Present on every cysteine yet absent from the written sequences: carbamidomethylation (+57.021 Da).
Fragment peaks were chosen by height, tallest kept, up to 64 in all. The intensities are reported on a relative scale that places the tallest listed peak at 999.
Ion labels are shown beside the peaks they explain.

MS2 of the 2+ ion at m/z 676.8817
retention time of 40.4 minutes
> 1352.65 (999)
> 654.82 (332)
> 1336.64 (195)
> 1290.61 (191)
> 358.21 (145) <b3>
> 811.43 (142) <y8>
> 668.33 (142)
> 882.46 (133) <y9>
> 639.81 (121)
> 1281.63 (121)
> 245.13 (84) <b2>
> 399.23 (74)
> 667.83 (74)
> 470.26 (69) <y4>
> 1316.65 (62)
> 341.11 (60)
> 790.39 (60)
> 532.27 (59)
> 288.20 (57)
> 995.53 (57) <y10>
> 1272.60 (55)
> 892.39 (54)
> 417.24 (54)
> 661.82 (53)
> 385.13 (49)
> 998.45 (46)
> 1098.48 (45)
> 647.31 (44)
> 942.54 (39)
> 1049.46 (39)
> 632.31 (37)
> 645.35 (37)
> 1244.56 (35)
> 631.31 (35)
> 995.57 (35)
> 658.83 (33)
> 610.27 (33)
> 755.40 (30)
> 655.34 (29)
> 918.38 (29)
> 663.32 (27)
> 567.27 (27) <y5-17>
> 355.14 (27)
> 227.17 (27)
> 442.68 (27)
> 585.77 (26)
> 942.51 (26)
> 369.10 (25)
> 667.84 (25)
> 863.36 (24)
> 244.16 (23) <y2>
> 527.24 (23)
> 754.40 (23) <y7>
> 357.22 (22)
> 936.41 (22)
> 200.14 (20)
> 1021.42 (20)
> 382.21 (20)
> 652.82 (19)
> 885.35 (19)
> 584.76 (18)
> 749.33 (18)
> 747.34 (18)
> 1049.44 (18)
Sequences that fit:
1. MLILAGLGNPEPK (firm, 99%)
Modifications: none
Intensity explained: 16%
Bond coverage: 7 of 12
Protein match: Peptidyl-tRNA hydrolase (pth, B8GZU8)
Position in protein: 1-13
Protein's organism: Caulobacter vibrioides

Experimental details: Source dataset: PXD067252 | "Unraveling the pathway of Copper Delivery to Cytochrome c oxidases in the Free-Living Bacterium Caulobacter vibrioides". The sample was taken from Caulobacter vibrioides NA1000. Experimental condition: strain: NA1000; material: whole cells. Digestion enzyme: trypsin. The experiment used timsTOF Pro as its mass spectrometer.